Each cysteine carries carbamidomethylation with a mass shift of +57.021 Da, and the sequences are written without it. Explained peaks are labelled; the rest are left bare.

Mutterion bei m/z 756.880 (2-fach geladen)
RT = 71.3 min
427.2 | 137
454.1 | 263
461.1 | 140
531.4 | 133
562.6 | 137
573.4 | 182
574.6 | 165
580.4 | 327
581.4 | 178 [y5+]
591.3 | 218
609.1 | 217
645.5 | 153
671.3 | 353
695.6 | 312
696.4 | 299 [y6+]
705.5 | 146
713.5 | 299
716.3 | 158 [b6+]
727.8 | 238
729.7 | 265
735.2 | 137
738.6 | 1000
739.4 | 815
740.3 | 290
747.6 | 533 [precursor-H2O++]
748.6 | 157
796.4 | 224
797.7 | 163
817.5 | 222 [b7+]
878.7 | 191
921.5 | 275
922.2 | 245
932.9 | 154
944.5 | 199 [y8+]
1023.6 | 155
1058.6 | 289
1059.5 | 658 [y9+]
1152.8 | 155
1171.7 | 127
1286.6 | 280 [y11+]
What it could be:
#1 LINIDFTDPDESK[Label:13C(6)]	firm
Calculated mass: 1511.7451 Da
Explained intensity: 24%
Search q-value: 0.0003
Neutral mass: 1511.745 Da
Order taken from the database: N3-I4, P9-K13

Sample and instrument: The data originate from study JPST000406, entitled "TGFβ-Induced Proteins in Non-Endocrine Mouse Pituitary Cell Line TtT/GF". Organism of origin: Mus musculus. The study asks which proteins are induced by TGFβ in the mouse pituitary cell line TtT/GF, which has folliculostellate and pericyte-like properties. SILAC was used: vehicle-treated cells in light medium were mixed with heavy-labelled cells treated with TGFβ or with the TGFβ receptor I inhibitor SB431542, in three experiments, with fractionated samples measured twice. Conditions of this sample: strain: TtT/GF; material: cultured cells; silac mix: vehicle (light) and SB431542 TGFβ receptor I inhibitor (heavy); fraction: fraction 1. The enzyme used for digestion was trypsin. Acquisition was done on LTQ Orbitrap. The fragment scans are low resolution (about ±0.5 m/z).